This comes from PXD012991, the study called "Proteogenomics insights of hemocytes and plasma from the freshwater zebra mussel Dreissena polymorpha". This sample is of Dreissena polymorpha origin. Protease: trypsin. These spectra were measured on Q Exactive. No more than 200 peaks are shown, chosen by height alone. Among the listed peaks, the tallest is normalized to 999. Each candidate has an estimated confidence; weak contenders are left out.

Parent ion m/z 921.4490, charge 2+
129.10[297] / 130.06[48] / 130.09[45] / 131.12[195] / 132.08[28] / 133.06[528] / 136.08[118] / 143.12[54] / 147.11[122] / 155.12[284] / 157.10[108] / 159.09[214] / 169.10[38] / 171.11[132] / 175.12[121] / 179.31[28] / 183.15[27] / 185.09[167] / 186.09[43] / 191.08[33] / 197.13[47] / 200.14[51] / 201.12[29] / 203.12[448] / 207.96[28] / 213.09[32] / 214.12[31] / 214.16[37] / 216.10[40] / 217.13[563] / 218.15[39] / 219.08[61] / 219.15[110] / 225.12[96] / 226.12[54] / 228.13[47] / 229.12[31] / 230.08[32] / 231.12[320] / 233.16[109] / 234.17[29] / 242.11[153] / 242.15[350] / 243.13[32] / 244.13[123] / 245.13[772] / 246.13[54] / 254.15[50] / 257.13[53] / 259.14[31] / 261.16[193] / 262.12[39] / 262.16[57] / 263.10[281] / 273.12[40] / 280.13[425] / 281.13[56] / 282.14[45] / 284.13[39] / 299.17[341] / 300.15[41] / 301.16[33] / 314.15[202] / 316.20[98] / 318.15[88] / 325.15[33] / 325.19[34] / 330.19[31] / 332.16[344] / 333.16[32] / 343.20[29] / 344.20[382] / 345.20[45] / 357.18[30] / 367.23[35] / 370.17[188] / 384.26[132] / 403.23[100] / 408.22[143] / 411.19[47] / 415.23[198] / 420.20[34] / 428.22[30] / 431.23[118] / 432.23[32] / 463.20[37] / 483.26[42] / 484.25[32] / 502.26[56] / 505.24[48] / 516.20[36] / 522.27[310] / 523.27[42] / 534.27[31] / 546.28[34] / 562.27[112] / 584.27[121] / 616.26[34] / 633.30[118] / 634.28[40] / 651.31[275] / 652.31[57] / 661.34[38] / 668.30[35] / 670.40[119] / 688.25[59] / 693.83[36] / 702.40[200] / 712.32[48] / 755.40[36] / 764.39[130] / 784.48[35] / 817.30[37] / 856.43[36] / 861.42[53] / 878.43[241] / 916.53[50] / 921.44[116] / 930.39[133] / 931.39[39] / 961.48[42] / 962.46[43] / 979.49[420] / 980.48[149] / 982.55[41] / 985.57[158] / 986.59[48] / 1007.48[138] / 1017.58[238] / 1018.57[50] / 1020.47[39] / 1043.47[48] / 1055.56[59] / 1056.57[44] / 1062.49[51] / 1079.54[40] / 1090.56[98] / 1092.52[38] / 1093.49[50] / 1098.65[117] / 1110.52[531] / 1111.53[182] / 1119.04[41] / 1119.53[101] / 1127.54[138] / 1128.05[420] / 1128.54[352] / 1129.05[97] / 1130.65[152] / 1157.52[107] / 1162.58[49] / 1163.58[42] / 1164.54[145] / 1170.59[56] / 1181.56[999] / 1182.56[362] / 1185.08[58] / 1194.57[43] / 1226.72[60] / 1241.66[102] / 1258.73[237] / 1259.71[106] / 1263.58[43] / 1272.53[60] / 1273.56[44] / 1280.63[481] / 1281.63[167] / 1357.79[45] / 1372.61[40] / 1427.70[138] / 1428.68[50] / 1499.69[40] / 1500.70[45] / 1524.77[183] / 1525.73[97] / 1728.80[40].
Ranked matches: {"VMSPFVAMTNIENFNK": "99%"}
Modified residues: none
Molecular formula: C82H128N20O24S2
Precursor error: -0.9 ppm
Explained intensity: 41%
Bond coverage: 14 of 15
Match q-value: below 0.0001
Protein: Calponin-homology (CH) domain-containing protein (DPMN_010357, A0A9D4S1G5)
Location: 91-106
Species: Dreissena polymorpha
Neutral mass: 1840.883 Da
Order taken from the database: V1-M2
Fragment ions:
y1	147.11
y2	261.16
y3	408.22
y4	522.27
y5	651.31
y6	764.39
y7	878.43
y8	979.49
y9	1110.52
y10	1181.56
y11	1280.63
y12	1427.70
y13	1524.77
b2	231.12
b3	318.15
b5	562.27
b6	661.34
y1-H2O	129.10
y1-NH3	130.09
y2-NH3	244.13
y4-NH3	505.24
y5-H2O	633.30
y5-NH3	634.28
y7-NH3	861.42
y8-H2O	961.48
y8-NH3	962.46
y9-H2O	1092.52
y9-NH3	1093.49
y10-NH3	1164.54
y11-NH3	1263.58
a2	203.12
internal SPF-H2O	314.15
internal SPF	332.16
internal PFV	344.20
internal NIE	357.18
internal PFVA	415.23
internal SPFV	431.23
internal MSPF	463.20
internal PFVAM	546.28
internal SPF M+1	333.16
internal PFV M+1	345.20
internal SPFV M+1	432.23
y4 M+1	523.27
y5 M+1	652.31
y8 M+1	980.48
y9 M+1	1111.53
y10 M+1	1182.56
y11 M+1	1281.63